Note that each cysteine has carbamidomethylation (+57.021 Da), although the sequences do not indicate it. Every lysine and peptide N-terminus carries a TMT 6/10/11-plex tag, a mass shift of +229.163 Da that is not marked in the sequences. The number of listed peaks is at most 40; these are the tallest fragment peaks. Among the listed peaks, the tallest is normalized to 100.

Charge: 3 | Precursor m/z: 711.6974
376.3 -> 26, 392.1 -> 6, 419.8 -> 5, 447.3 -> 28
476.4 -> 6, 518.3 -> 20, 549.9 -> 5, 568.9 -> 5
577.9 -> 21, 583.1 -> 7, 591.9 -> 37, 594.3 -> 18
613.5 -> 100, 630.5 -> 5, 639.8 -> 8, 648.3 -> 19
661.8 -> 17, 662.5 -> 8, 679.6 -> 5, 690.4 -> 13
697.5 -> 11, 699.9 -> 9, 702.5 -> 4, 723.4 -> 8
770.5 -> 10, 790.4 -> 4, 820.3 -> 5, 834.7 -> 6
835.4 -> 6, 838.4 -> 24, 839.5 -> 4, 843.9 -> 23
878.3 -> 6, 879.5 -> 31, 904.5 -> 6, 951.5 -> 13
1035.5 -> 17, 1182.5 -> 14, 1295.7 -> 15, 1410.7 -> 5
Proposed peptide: SLSLCNMFLDEM(+15.99)AK (almost certain)
Calculated mass: 2132.0722 Da; Precursor error: -0.8 ppm; Bond coverage: 10 of 13; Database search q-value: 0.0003; Protein: Nck-associated protein 1 (NCKAP1, Q9Y2A7); Position in protein: 595-608; Species: Homo sapiens; Order not fixed by the main ion series: S1-L4
Fragment assignments: 376.3 y1 | 419.8 y5^2 | 447.3 y2 | 476.4 y6^2 | 518.3 b7^2 | 549.9 y7^2 | 591.9 b8^2 | 594.3 y3 | 630.5 b4 | 648.3 b9^2 | 723.4 y4 | 770.5 b11^2 | 790.4 b5 | 820.3 y5-H2O | 838.4 y5 | 839.5 y5 M+1 | 879.5 b13^2 | 904.5 b6 | 951.5 y6 | 1035.5 b7 | 1182.5 b8 | 1295.7 b9 | 1410.7 b10

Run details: The sample was obtained from Homo sapiens. Conditions of this sample: fraction: 18. Proteolytic enzyme: trypsin. The instrument in this experiment was Orbitrap Fusion Lumos; ions were fragmented by CID. Fragment tolerance: 0.5 m/z.